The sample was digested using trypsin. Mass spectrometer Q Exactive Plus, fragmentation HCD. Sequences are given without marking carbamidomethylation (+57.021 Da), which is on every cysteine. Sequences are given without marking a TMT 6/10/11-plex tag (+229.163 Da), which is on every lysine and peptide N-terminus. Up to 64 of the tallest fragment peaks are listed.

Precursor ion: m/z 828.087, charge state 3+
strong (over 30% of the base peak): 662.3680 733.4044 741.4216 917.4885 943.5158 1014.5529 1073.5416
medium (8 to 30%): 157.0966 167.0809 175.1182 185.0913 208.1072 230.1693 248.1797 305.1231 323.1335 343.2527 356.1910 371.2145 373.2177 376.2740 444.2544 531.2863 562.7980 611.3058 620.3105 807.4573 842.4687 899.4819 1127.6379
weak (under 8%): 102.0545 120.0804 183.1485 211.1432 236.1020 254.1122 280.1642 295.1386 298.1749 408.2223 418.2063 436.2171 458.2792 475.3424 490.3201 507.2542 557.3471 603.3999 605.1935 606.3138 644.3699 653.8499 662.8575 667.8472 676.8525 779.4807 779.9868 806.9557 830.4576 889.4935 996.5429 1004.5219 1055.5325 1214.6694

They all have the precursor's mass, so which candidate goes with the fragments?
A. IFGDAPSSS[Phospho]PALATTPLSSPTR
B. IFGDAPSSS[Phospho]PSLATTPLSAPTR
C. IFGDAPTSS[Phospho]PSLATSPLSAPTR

The answer is B, IFGDAPSSS[Phospho]PSLATTPLSAPTR.

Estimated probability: 95%
Fragment assignments: 175.1182 [y1]; 373.2177 [y3]; 444.2544 [y4]; 531.2863 [y5]; 644.3699 [y6]; 741.4216 [y7]; 371.2145 [y7^2]; 842.4687 [y8]; 943.5158 [y9]; 1014.5529 [y10]; 1127.6379 [y11]; 1214.6694 [y12]; 343.2527 [b1]; 490.3201 [b2]; 662.3680 [b4]; 733.4044 [b5]; 830.4576 [b6]; 917.4885 [b7]; 1004.5219 [b8]; 356.1910 [y3-NH3]; 996.5429 [y10-H2O]; 899.4819 [b7-H2O]; 1073.5416 [b9-H3PO4]; 889.4935 [a7]; 157.0966 [internal PS-CO]; 167.0809 [internal PS-H2O]; 183.1485 [internal PL-CO]; 185.0913 [internal PS]; 211.1432 [internal PL]; 280.1642 [internal PSL-H2O]; 298.1749 [internal PSL]; 120.0804 [immonium F]; 230.1693 [intact tag]